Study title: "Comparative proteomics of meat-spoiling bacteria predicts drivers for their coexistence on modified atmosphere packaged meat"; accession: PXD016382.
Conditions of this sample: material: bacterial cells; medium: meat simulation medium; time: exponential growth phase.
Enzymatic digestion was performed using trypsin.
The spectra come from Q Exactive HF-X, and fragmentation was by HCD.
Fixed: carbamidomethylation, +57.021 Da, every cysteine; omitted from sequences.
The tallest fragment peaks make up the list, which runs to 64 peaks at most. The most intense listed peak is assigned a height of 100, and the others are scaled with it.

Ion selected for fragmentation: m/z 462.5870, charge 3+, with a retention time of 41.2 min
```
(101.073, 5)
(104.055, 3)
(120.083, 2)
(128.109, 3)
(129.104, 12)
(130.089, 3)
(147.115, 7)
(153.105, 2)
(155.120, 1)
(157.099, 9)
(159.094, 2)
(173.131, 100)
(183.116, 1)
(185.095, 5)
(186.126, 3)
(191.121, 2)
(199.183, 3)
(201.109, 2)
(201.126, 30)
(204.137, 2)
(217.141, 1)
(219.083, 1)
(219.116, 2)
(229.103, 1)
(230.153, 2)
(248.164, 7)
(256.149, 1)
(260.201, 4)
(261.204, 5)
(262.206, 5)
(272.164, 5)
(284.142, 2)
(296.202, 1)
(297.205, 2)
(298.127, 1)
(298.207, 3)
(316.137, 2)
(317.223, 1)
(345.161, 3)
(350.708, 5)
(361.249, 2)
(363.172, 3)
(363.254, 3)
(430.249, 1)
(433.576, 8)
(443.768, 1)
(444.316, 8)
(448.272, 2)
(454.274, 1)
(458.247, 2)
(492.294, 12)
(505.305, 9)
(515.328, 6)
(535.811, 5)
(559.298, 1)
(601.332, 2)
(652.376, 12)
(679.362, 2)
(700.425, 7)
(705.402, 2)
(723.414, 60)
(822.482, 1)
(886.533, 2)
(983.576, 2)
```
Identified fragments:
147.12	y1
204.14	y2
317.22	y3
515.33	y5
886.53	y8
443.77	y8²⁺
983.58	y9
492.29	y9²⁺
535.81	y10²⁺
601.33	y11²⁺
433.58	y12³⁺
185.10	b2
316.14	b3
129.10	y1-H2O
130.09	y1-NH3
186.13	y2-H2O
201.13	y4-NH3²⁺
298.13	b3-H2O
157.10	a2
104.06	Imm-M
159.09	Imm-W
Ranking:
1. SPMSPWGKPTLGK	99%
PTMs: none
Formula: C63H100N16O17S
Share of listed intensity explained: 30%
Bond coverage: 9 of 12
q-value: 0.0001
Protein's organism: Brochothrix thermosphacta
Order taken from the database: W6-K8, P9-T10
Another precursor seems to contribute: TVAFGSITK, 2+, precursor 462.27. Ions: y2 248.16, b3 272.16, y3 361.25, y5 505.31, y6 652.38, y7 723.41, y8 822.48